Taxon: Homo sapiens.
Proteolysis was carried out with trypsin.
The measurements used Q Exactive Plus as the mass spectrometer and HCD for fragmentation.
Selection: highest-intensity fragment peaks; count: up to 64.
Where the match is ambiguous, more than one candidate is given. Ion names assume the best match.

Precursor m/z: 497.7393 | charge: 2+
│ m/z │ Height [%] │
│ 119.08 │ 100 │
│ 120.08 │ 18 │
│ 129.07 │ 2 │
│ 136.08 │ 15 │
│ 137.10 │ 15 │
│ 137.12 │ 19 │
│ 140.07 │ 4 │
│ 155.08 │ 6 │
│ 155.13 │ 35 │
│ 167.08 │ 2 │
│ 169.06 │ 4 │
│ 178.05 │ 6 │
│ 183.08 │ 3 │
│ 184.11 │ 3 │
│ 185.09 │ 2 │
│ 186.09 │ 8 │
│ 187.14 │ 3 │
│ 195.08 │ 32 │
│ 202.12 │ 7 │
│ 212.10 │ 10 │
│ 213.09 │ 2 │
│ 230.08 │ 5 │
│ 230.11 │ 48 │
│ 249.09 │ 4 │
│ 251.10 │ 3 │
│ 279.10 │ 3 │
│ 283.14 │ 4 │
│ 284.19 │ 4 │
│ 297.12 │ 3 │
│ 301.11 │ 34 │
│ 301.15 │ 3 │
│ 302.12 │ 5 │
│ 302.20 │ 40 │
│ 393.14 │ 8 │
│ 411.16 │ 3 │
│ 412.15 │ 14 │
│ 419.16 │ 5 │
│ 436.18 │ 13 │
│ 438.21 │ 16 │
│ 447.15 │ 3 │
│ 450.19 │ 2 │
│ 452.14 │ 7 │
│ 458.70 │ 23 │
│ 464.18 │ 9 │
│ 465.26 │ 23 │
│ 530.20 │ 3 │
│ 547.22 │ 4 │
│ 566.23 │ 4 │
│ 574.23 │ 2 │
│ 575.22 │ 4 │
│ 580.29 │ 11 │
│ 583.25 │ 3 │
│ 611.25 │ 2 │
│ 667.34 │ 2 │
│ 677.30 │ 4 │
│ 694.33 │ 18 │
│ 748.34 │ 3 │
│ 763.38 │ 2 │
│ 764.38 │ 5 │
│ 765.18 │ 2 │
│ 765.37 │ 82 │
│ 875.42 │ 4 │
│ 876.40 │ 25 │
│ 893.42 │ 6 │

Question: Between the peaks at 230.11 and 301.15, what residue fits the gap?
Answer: It works out to 71.04, which fits alanine (A) (residue mass 71.04).

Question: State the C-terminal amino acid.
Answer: Lysine [K].

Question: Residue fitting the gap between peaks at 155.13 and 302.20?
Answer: Peak-to-peak difference 147.07; matches phenylalanine (F), residue mass 147.07.

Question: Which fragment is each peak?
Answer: 120.08 -> imm. F | 136.08 -> imm. Y | 137.12 -> y1-H2O | 155.13 -> y1 | 186.09 -> int(AN) | 202.12 -> a2 | 212.10 -> b2-H2O | 213.09 -> b2-NH3 | 230.08 -> int(ND) | 230.11 -> b2 | 251.10 -> int(DY-CO) | 279.10 -> int(DY) | 284.19 -> y2-H2O | 301.11 -> int(AND) | 301.15 -> b3 | 302.20 -> y2 | 393.14 -> int(NDY) | 438.21 -> y7-H2O^2+ | 464.18 -> int(ANDY) | 465.26 -> y3 | 580.29 -> y4 | 677.30 -> y5-NH3 | 694.33 -> y5 | 748.34 -> y6-NH3 | 765.37 -> y6 | 875.42 -> y7-H2O | 876.40 -> y7-NH3 | 893.42 -> y7

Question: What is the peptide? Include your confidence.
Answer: TQANDYFK[Label:13C(6)15N(2)]
Match confidence: near certain
Alternatives: none